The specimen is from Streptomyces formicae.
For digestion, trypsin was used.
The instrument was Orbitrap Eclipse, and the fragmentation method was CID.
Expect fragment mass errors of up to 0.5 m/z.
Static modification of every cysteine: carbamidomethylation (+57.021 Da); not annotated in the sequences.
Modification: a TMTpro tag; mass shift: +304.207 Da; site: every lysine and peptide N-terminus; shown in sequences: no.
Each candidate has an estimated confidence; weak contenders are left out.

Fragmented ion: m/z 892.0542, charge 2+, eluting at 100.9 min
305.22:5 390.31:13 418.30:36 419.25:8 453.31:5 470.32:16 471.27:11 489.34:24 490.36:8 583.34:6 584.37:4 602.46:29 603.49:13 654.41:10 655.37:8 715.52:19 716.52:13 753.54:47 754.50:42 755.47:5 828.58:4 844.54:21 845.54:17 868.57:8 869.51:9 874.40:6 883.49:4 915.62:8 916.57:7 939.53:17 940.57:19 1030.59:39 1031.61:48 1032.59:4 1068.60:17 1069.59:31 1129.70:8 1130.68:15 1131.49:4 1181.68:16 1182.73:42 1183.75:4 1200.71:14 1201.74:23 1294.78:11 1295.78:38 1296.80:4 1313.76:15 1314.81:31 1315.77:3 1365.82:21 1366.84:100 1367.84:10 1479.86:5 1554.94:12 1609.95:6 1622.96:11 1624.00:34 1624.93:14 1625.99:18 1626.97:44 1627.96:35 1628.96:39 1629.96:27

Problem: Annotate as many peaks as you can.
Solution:
470.32 → y4+
583.34 → y5+ +L
654.41 → y6+ +A
753.54 → y7+ +V
868.57 → y8+ +D
939.53 → y9+ +A
1068.60 → y10+ +E
1181.68 → y11+ +L
1294.78 → y12+ +L
1365.82 → y13+ +A
418.30 → b1+ +I
489.34 → b2+ +A
602.46 → b3+ +L
715.52 → b4+ +L
844.54 → b5+ +E
915.62 → b6+ +A
1030.59 → b7+ +D
1129.70 → b8+ +V
1200.71 → b9+ +A
1313.76 → b10+ +L
453.31 → y4-NH3+
1182.73 → b9-H2O+
1295.78 → b10-H2O+
390.31 → a1+
419.25 → b1+ iso1
490.36 → b2+ iso1
603.49 → b3+ iso1
1183.75 → b9-H2O+ iso1

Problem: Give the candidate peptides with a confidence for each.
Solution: IALLEADVALPVVR (very strong, 99%)